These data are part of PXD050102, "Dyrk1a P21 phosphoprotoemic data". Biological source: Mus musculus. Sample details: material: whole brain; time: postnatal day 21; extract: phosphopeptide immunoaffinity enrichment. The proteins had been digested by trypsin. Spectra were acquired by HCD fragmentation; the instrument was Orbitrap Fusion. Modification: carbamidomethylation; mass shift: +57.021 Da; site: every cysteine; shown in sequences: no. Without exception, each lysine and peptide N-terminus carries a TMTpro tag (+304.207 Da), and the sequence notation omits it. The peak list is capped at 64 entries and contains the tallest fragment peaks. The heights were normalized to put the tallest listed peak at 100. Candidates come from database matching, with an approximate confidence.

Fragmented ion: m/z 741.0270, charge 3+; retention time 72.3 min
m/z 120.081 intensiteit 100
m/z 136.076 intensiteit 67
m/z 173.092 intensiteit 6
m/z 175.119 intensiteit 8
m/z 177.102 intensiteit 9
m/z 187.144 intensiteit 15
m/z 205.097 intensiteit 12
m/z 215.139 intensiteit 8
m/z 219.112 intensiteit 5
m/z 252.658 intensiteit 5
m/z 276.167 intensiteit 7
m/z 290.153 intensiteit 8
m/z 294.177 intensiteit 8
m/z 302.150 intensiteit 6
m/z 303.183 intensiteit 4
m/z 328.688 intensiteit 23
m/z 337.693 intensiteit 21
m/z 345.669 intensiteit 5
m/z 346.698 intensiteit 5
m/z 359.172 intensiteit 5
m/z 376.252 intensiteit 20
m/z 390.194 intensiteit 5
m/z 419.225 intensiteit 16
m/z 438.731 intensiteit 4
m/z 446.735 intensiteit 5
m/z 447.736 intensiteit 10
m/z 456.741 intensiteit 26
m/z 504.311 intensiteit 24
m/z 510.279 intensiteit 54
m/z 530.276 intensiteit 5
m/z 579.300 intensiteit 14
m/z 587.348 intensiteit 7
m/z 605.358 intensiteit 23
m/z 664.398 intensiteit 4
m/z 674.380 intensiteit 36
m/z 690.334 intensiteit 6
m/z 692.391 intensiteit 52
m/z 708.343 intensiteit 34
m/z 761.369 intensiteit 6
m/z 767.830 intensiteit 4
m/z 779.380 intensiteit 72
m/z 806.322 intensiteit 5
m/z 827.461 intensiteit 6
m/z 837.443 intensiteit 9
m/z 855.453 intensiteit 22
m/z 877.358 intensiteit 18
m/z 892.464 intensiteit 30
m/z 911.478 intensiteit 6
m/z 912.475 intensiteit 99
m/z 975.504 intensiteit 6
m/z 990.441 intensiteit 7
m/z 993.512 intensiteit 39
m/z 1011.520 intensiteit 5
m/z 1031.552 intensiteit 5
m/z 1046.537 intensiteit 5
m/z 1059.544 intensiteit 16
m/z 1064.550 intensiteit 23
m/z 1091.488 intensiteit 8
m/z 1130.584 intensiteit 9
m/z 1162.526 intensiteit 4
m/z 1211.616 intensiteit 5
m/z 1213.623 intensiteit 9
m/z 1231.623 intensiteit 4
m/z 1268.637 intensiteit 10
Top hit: AQTSYGFATLAES(ph)PHTR, 99%
Modifications: phosphorylation on S13 | Elemental formula: C88[13C]7H147N24[15N]2O33P | Monoisotopic mass: 2220.0537 Da | Error: +2.5 ppm | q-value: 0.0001 | Protein: C2 calcium-dependent domain-containing protein 4C (C2cd4c, Q5HZI2) | Protein positions: 141-157 | Measured neutral mass: 2220.059 Da | Order not shown by the fragments: E12-S13, P14-H15
Ions assigned:
imm. F: 120.08
imm. Y: 136.08
int(AT): 173.09
y1: 175.12
int(GF-CO): 177.10
int(TL-CO): 187.14
int(GF): 205.10
int(TL): 215.14
int(FA): 219.11
y2: 276.17
y5-H3PO4++: 290.15
b1: 376.25
y7-H3PO4++: 390.19
y8-H3PO4++: 446.74
b2: 504.31
y4: 510.28
y5-H3PO4: 579.30
b3-H2O: 587.35
b3: 605.36
a4: 664.40
b4-H2O: 674.38
b4: 692.39
y6-H3PO4: 708.34
y7-H3PO4: 779.38
y6: 806.32
a5: 827.46
b5-H2O: 837.44
b5: 855.45
y7: 877.36
y8-H3PO4: 892.46
b6: 912.48
y8: 990.44
y9-H3PO4: 993.51
a7: 1031.55
b7: 1059.54
y10-H3PO4: 1064.55
y9: 1091.49
b8: 1130.58
y10: 1162.53
y11-H3PO4: 1211.62
b9-H2O: 1213.62
b9: 1231.62
y12-H3PO4: 1268.64